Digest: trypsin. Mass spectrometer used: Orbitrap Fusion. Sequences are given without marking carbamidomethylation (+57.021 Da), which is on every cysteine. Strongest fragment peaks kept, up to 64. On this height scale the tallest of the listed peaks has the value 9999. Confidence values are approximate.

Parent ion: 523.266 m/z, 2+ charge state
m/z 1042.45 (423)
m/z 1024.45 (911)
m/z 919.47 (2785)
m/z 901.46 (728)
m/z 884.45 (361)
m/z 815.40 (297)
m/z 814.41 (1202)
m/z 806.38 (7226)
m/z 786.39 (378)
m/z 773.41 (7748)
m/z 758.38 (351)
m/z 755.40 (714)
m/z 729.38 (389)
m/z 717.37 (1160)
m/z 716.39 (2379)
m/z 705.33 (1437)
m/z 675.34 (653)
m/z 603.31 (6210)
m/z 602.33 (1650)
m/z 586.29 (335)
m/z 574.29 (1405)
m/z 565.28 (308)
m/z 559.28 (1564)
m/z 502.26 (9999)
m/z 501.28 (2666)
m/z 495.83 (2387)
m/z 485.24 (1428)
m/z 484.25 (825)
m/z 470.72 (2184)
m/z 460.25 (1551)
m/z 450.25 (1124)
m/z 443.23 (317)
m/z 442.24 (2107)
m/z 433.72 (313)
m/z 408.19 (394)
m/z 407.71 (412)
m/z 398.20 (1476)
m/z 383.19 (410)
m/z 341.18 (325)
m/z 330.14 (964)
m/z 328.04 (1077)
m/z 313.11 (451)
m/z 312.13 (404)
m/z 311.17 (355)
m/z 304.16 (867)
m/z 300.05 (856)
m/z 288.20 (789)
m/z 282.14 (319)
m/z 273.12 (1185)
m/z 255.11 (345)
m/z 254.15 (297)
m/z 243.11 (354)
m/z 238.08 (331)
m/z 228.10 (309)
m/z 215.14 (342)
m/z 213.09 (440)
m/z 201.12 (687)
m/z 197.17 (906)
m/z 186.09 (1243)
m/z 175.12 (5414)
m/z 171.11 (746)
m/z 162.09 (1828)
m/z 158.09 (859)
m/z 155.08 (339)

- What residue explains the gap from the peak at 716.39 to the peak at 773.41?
  Taking the difference yields 57.02, in agreement with glycine (G), residue mass 57.02.

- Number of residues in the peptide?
  Number of residues: 10.

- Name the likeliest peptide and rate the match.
  SGQGLTPTER [0.99]

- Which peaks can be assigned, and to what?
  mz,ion
175.12,y1
304.16,y2
502.26,y4
603.31,y5
716.39,y6
773.41,y7
273.12,b3
330.14,b4
443.23,b5
158.09,y1-NH3
484.25,y4-H2O
485.24,y4-NH3
755.40,y7-H2O
884.45,y8-NH3
442.24,y8-H2O++
255.11,b3-H2O
312.13,b4-H2O
313.11,b4-NH3
171.11,internal GL
186.09,internal GQ
215.14,internal LT
243.11,internal GQG

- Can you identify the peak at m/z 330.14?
  The peak at m/z 330.14 is b4: the first 4 residues (SGQG), charge 1+.

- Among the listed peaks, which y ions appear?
  y1, y2, y4, y5, y6 and y7.

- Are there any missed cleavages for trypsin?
  No missed cleavages.

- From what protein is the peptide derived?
  Transcriptional regulator, LysR family (SPO0588, Q5LVV7, Ruegeria pomeroyi), residues 59 to 68.